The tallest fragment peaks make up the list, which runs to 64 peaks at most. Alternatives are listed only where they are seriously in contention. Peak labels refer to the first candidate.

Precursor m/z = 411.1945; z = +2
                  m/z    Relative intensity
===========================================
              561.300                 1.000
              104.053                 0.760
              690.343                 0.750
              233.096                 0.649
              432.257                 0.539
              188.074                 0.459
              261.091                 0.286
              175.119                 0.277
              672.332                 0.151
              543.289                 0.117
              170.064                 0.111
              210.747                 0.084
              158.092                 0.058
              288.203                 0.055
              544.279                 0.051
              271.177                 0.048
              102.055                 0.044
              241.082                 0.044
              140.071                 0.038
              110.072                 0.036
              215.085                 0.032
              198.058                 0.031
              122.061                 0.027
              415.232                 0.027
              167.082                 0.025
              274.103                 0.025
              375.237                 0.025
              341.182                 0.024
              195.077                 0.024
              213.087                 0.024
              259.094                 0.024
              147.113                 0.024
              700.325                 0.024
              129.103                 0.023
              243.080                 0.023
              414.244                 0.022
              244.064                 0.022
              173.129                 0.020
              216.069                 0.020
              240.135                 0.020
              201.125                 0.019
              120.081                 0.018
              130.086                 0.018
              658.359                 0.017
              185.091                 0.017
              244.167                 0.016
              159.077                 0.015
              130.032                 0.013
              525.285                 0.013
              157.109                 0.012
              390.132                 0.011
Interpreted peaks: y1 +R 175.119, y2 +L 288.203, y3 +S 375.237, y4 +G 432.257, y5 +E 561.300, y6 +E 690.343, b2 +ME 261.091, b3 +E 390.132, y1-H2O 157.109, y1-NH3 158.092, y2-NH3 271.177, y4-H2O 414.244, y4-NH3 415.232, y5-H2O 543.289, y5-NH3 544.279, y6-H2O 672.332, b2-H2O 243.080, a2 233.096, int. SL-CO 173.129, int. SL 201.125, int. EE-H2O 241.082, int. EE 259.094, int. EGS 274.103, E immonium 102.055, M immonium 104.053
Peptide call: MEEGSLR 0.99
Mods: none | Molecular formula: C32H56N10O13S | Intensity explained: 81% | Bonds covered: 6 of 6 | Protein: Aspartyl/glutamyl-tRNA(Asn/Gln) amidotransferase subunit B (gatB, O30509) | Position in protein: 185-191 | Order not fixed by the main ion series: none

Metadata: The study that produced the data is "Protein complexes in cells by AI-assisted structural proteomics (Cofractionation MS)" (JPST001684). The biological source of the sample is Bacillus subtilis subsp. subtilis str. 168. The sample: strain: 168. Protease used: trypsin. The instrument in this experiment was Q Exactive.